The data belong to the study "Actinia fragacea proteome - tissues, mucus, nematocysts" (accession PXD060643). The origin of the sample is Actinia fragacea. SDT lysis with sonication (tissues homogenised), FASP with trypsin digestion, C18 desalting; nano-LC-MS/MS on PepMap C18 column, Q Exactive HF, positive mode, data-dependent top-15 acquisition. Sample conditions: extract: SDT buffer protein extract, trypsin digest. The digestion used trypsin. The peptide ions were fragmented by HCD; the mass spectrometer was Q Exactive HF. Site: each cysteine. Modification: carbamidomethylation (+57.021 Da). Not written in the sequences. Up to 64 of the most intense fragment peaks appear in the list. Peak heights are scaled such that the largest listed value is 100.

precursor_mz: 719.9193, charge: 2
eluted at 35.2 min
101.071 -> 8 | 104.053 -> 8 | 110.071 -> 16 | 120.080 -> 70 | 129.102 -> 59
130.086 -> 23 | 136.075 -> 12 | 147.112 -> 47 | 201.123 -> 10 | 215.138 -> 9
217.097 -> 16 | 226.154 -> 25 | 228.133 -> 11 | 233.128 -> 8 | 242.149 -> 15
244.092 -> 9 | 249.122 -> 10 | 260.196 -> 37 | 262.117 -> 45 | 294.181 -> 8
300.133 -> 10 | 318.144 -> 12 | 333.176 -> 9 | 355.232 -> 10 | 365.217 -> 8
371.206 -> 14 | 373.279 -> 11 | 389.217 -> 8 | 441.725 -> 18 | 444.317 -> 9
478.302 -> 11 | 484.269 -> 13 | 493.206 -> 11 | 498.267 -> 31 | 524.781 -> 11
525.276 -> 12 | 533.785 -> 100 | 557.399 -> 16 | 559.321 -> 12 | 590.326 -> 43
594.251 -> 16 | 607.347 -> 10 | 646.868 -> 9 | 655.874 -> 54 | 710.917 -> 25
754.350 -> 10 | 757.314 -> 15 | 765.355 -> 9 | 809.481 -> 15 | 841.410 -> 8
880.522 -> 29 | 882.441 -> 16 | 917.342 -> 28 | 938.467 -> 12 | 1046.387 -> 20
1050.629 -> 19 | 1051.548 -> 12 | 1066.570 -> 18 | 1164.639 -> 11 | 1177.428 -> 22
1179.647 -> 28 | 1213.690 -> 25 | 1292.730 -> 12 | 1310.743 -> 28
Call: KPYGIAHDIALLK
Posterior probability: 99%
Mods: none; Explained intensity: 65%; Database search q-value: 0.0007; From protein: Uncharacterized protein LOC116301615 (LOC116301615, A0A6P8IID2)
Peak labels: 110.071 -> H immonium; 129.102 -> y1-H2O; 130.086 -> y1-NH3; 136.075 -> Y immonium; 147.112 -> y1; 226.154 -> b2; 242.149 -> GIA internal; 260.196 -> y2; 318.144 -> PYG internal; 371.206 -> b3-H2O; 373.279 -> y3; 389.217 -> b3; 441.725 -> b8²⁺; 444.317 -> y4; 498.267 -> b9²⁺; 524.781 -> b10-H2O²⁺; 525.276 -> b10-NH3²⁺; 533.785 -> b10²⁺; 557.399 -> y5; 559.321 -> b5; 590.326 -> b11²⁺; 607.347 -> y11²⁺; 646.868 -> b12²⁺; 655.874 -> y12²⁺; 710.917 -> prec-H2O²⁺; 809.481 -> y7; 880.522 -> y8; 882.441 -> b8; 1050.629 -> y10; 1066.570 -> b10; 1179.647 -> b11; 1213.690 -> y11; 1292.730 -> b12; 1310.743 -> y12